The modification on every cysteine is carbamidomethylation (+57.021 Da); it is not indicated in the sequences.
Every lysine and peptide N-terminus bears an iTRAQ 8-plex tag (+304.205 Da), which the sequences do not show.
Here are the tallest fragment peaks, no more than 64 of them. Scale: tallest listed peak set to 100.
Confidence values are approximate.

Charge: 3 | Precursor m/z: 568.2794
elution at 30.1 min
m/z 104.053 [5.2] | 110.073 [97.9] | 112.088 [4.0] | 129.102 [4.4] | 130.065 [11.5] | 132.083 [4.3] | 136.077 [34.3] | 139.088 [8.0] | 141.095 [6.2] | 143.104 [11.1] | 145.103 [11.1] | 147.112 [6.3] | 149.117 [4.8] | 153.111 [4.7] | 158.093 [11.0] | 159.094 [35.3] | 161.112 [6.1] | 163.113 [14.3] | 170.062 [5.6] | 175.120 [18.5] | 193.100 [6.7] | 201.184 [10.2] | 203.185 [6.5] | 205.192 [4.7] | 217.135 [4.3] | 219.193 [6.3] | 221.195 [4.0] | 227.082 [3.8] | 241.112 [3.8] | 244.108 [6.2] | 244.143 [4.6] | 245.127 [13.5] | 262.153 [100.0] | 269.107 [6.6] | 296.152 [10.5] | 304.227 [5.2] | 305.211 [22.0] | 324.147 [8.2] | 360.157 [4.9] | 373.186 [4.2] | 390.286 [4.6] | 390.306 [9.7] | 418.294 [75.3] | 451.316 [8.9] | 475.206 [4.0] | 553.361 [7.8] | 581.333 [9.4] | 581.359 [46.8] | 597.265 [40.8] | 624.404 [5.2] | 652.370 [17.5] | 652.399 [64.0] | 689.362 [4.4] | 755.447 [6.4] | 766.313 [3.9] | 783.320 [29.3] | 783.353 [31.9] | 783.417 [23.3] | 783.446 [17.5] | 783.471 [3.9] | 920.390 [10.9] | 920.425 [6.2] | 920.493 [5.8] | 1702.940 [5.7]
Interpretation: IYAMHWGYDSR
ID confidence: 99%
Mods: only the fixed ones | Chemical formula: C71[13C]7H111N20[15N]O20S | Calculated mass: 1701.8240 Da | Cleavages seen: 8 of 10 | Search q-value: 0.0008 | Source protein: G protein subunit beta 4 (GNB4, A0ABI7Z5G8) | Neutral mass: 1701.816 Da
Peak assignments: 175.12 = y1 | 262.15 = y2 | 597.27 = y5 | 783.35 = y6 | 920.39 = y7 | 418.29 = b1 | 581.36 = b2 | 652.40 = b3 | 783.45 = b4 | 920.49 = b5 | 158.09 = y1-17 | 244.14 = y2-18 | 245.13 = y2-17 | 360.16 = y3-17 | 766.31 = y6-17 | 390.31 = a1 | 553.36 = a2 | 624.40 = a3 | 755.45 = a4 | 241.11 = internal MH-28 | 244.11 = internal WG | 269.11 = internal MH | 296.15 = internal HW-28 | 324.15 = internal HW | 104.05 = immonium M | 110.07 = immonium H | 112.09 = immonium R-17 | 136.08 = immonium Y | 159.09 = immonium W

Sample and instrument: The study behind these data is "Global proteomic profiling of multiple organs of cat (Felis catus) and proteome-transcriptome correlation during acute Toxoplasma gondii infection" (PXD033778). Taxon: Felis catus. Conditions of this sample: time: 7 days post-infection. Proteins were digested with trypsin. Instrument used: TripleTOF 5600.